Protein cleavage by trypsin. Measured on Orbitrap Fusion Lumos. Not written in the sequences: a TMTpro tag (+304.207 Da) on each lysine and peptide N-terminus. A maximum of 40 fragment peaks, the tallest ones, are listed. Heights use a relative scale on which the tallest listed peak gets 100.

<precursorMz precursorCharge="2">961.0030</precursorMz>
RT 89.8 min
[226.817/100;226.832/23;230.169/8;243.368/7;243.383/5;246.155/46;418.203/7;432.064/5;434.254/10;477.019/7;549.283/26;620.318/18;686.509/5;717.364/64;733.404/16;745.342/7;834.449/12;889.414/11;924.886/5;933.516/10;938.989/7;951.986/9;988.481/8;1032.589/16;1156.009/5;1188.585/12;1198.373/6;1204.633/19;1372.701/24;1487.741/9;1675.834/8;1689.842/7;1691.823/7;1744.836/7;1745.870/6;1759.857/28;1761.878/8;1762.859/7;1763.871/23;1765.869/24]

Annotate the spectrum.
246.155: y(2) | 418.203: y(4) | 717.364: y(6) | 889.414: y(8) | 988.481: y(9) | 1188.585: y(11) | 1487.741: y(14) | 434.254: b(1) | 549.283: b(2) | 620.318: b(3) | 733.404: b(4) | 834.449: b(5) | 933.516: b(6) | 1032.589: b(7) | 1204.633: b(9) | 1675.834: b(13) | 951.986: precursor-H2O++

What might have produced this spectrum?
EDALTVVGDWLGDAR (confidence 0.99)

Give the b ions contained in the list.
b1, b2, b3, b4, b5, b6, b7, b9 and b13.